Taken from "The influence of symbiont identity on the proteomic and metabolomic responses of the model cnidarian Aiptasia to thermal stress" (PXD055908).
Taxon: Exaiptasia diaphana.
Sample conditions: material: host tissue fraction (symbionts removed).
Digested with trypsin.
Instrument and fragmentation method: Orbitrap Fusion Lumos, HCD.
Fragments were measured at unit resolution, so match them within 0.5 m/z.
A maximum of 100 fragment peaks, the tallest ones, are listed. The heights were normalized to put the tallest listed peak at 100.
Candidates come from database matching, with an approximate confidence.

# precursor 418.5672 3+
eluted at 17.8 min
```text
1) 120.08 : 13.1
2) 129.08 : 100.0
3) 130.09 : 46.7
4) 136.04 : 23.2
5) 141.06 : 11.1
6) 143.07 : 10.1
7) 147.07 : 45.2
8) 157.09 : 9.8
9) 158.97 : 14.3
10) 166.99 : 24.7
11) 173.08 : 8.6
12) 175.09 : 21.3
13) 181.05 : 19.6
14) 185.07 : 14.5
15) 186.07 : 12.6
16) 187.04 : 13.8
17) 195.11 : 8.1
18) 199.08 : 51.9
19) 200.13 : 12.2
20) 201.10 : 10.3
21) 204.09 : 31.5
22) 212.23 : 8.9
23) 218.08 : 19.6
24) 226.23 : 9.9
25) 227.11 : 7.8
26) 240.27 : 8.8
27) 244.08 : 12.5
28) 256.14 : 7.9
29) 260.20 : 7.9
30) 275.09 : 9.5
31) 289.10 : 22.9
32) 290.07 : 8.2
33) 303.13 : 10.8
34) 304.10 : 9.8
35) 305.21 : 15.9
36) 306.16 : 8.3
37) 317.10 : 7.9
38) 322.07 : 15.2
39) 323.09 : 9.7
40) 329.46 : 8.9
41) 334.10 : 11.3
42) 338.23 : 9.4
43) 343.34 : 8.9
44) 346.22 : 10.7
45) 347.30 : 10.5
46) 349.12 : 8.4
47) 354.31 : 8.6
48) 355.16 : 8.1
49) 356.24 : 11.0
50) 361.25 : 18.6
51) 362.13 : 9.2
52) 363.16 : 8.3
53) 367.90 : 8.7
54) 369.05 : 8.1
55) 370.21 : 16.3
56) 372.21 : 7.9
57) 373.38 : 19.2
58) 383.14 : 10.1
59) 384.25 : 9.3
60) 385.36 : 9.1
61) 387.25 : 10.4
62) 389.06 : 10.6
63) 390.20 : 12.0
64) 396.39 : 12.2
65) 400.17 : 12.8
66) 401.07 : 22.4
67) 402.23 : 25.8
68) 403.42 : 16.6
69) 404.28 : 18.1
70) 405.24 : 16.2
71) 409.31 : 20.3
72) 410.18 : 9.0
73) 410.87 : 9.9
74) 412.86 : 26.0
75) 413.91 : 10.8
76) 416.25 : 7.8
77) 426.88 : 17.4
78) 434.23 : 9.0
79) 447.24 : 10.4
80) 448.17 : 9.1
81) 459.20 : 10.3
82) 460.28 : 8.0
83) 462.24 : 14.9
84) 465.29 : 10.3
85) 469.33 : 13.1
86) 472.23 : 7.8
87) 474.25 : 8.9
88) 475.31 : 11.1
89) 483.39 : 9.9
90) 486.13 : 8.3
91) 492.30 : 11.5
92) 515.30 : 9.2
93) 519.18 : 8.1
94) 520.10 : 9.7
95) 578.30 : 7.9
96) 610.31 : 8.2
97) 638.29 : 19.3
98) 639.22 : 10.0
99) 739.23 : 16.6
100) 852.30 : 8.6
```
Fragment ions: 147.07 is y1 +K | 218.08 is y2 +A | 289.10 is y3 +A | 402.23 is y4 +L | 515.30 is y5 +I | 195.11 is b1 +[Carbamidomethyl]-H | 610.31 is b5 | 204.09 is b5 3+ | 739.23 is b6 +E | 852.30 is b7 +I | 426.88 is b7 2+ | 483.39 is b8 2+ +L | 129.08 is y1-H2O | 166.99 is a1
Peptide: [Carbamidomethyl]-HKETGEILAAK (tentative); else H[Carbamidomethyl]KETGEILAAK (doubtful)
Observed mass: 1252.680 Da